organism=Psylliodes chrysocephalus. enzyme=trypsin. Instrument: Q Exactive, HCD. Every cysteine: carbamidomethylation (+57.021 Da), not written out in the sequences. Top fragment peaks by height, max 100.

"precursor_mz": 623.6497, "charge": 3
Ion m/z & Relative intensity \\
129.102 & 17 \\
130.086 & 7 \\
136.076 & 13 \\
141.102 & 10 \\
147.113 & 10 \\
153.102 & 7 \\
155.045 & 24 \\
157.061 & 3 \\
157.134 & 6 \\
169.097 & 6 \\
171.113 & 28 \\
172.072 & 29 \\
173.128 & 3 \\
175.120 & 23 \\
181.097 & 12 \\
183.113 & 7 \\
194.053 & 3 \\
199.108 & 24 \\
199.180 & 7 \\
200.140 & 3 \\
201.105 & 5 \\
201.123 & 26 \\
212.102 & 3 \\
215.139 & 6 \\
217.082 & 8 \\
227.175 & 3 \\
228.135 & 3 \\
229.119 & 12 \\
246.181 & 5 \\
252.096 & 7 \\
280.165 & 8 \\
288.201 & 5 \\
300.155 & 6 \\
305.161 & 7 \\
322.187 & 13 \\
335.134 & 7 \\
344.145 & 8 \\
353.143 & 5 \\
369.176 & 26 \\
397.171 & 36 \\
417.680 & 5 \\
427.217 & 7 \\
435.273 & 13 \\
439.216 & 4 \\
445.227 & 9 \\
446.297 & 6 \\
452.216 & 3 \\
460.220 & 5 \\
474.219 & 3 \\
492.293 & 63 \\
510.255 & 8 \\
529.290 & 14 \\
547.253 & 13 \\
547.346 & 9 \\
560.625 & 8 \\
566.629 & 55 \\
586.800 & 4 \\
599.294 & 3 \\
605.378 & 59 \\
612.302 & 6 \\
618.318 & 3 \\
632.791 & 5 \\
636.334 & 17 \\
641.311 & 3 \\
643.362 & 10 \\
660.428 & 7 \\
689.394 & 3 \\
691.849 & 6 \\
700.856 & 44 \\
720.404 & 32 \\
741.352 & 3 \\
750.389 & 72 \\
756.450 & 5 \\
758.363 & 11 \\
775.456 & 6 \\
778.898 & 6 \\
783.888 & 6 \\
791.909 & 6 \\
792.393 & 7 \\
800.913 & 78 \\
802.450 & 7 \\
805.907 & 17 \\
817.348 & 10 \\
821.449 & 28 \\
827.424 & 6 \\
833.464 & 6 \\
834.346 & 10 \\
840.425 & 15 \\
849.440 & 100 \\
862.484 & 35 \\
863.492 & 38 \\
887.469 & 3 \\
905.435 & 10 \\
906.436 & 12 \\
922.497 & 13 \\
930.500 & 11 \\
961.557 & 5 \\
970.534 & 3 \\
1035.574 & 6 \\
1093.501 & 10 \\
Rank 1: GNPTVEVDLTTDLGLFR plus a sodium ion in place of a proton (+21.982 Da), site not determined
Confidence: 90%
Runners-up: -
Protein match: Enolase (PSYICH_LOCUS12029, A0A9P0GK15) | Protein's organism: Psylliodes chrysocephalus | Precursor neutral mass: 1867.927 Da
Matched peaks: 155.045 is b2-NH3, 171.113 is int. LG, 172.072 is b2, 173.128 is int. TV-CO, 175.120 is y1, 181.097 is int. PT-H2O, 183.113 is int. TV-H2O, 199.108 is int. PT, 201.123 is int. TV, 212.102 is int. NP, 215.139 is int. LT, 217.082 is int. TD, 229.119 is int. VE, 252.096 is b3-NH3, 305.161 is y2-NH3, 322.187 is y2, 353.143 is b4-NH3, 427.217 is int. PTVE, 435.273 is y3, 452.216 is b5-NH3, 492.293 is y4, 566.629 is y15 3+, 586.800 is y10 2+, 605.378 is y5, 636.334 is y11 2+, 691.849 is y12-H2O 2+, 700.856 is y12 2+, 720.404 is y6, 750.389 is y13 2+, 791.909 is y14-H2O 2+, 792.393 is y14-NH3 2+, 800.913 is y14 2+, 821.449 is y7, 849.440 is y15 2+, 922.497 is y8, 1035.574 is y9